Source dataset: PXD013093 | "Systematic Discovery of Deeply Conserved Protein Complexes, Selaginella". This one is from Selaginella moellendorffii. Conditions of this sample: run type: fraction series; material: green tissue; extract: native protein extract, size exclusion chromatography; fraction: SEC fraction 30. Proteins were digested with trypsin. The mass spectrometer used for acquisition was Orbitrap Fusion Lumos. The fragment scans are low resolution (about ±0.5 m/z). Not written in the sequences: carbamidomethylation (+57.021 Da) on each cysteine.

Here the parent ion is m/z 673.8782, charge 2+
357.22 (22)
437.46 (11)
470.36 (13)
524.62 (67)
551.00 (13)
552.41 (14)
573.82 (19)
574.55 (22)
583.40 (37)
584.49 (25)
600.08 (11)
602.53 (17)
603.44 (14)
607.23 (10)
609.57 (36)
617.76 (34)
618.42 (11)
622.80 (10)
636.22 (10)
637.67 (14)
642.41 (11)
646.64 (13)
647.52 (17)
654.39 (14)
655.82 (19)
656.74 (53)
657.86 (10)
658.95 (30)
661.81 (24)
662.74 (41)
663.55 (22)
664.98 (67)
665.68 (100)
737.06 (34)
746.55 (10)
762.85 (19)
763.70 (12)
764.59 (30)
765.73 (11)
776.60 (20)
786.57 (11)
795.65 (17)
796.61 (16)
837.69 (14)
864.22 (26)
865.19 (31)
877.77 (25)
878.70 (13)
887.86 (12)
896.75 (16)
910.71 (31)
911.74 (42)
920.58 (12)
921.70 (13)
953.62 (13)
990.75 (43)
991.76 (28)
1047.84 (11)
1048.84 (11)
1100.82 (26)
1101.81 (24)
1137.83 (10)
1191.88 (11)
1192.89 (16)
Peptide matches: {"LSVHDLVLLSGGH": "99%"}
PTMs: none; Calculated monoisotopic mass: 1345.7354 Da; Neutral mass: 1345.742 Da; Specificity: one end was not made by the enzyme; Order not fixed by the main ion series: S2-V3, L6-V7, S10-G12
Fragment assignments: {"357.22": "y4", "437.46": "b4", "470.36": "y5", "524.62": "y10 2+", "552.41": "b5", "583.40": "y6", "617.76": "y12 2+", "647.52": "b6-H2O", "664.98": "p-H2O 2+", "746.55": "b7-H2O", "764.59": "b7", "765.73": "b7 isotope", "795.65": "y8", "877.77": "b8", "878.70": "b8 isotope", "910.71": "y9", "990.75": "b9", "991.76": "b9 isotope", "1047.84": "y10", "1191.88": "b12"}